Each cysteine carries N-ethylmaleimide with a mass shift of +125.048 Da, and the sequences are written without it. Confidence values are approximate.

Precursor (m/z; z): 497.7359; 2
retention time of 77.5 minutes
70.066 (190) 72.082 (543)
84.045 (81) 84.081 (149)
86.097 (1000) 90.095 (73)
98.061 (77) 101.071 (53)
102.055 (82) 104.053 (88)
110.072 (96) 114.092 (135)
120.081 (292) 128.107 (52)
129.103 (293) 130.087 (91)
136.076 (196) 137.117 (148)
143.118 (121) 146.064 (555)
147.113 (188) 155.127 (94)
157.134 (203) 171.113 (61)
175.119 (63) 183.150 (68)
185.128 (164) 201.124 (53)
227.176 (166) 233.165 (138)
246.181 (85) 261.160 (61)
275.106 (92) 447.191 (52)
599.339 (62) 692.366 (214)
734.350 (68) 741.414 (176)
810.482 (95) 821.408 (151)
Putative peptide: (+42.01)-MEDSMLVK (65%); else none of these (35%)
Measured neutral mass: 993.457 Da
Fragment ions: 72.082: imm V | 84.045: imm E-H2O | 84.081: imm K-NH3 | 86.097: imm L/I | 102.055: imm E | 104.053: imm M | 129.103: y(1)-H2O | 130.087: y(1)-NH3 | 146.064: a(1) | 147.113: y(1) | 246.181: y(2) | 275.106: a(2) | 447.191: internal DSML | 692.366: y(6) | 821.408: y(7)

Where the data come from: Biological source: Drosophila melanogaster. The sample: strain: S2R+; material: cells; silac mix: Hakai knockdown (heavy) vs lacZ control knockdown (light), forward. The protease here was trypsin. The spectra come from Q Exactive Plus, and fragmentation was by HCD.